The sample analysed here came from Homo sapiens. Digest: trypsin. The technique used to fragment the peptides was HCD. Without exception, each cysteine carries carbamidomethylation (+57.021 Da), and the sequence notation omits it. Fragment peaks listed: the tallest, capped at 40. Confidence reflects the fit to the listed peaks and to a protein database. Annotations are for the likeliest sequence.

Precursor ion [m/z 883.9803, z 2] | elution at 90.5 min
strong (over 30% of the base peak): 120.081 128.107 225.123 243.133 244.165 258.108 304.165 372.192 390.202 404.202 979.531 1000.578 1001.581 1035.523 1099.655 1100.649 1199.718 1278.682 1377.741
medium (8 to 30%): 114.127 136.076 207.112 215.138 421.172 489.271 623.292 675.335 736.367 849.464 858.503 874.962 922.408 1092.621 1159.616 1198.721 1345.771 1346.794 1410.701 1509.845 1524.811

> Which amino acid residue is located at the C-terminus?
That is lysine (K).

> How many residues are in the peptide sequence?
15 amino acid residues.

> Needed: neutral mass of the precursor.
It comes to 1765.946 Da, via (m/z − 1.00728) × 2.

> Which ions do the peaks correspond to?
120.081	F immonium
128.107	a1
215.138	a2
225.123	b2-H2O
243.133	b2
244.165	y2
304.165	FVG internal
372.192	b3-H2O
390.202	b3
489.271	b4
675.335	b6
874.962	p-H2O++
979.531	y8
1092.621	y9
1278.682	y11
1377.741	y12
1410.701	b12
1524.811	y13

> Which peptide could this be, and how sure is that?
- [Acetyl]-LSFVGELGWELHIPK | 0.99
Probable second peptide in the scan: QEYFVVAATLQDIIR (2+, m/z 883.47): b2 258.108, b3 421.172, y7 858.503, y9 1000.578, y11 1198.721